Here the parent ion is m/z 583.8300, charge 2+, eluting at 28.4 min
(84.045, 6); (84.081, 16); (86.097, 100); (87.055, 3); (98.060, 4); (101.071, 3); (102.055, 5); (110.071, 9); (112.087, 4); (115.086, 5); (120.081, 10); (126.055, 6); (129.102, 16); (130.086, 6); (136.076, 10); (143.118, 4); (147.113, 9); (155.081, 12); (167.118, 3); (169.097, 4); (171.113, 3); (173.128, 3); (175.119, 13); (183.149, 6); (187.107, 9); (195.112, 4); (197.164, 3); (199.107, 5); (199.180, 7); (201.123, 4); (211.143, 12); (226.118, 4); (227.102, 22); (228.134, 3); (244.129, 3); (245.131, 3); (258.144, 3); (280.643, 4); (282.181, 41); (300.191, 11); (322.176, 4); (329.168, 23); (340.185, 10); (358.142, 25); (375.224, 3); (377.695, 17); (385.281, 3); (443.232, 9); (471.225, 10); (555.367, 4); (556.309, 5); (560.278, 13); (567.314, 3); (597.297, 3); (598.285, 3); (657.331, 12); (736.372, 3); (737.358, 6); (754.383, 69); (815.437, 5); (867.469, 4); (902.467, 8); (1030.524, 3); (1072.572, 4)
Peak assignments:
mz,ion
86.097,L/I immonium
754.383,y7
282.181,b3-H2O
329.168,y6^2
377.695,y7^2
175.119,y1
560.278,y5
211.143,internal-IP
657.331,y6
300.191,b3
187.107,b2
183.149,internal-IP-CO
737.358,y7-NH3
201.123,internal-SI
112.087,R-NH3 immonium
280.643,y5^2
867.469,y8
195.112,internal-PP
169.097,b2-H2O
173.128,internal-SI-CO
87.055,N immonium
736.372,y7-H2O
167.118,internal-PP-CO
Best candidate: VSIIPPPSSNR
Probability correct: 0.99
Next best: none found
Modified residues: none
Chemical formula: C51H87N15O16
Mass error: -0.1 ppm
Intensity explained: 57%
Backbone bonds with an ion: 6 of 10
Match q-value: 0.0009
Protein: Oxysterol-binding protein homolog 3 (OSH3, P38713)
Position in protein: 849-859
Organism: Saccharomyces cerevisiae
Residues whose order the peaks leave open: V1-S2, P7-N10

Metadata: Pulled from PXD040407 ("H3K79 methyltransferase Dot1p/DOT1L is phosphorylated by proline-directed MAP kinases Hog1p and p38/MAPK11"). Taxon: Saccharomyces cerevisiae. Sample conditions: material: purified Dot1p protein (gel band). The proteins underwent trypsin digestion. Instrument used: Q Exactive HF.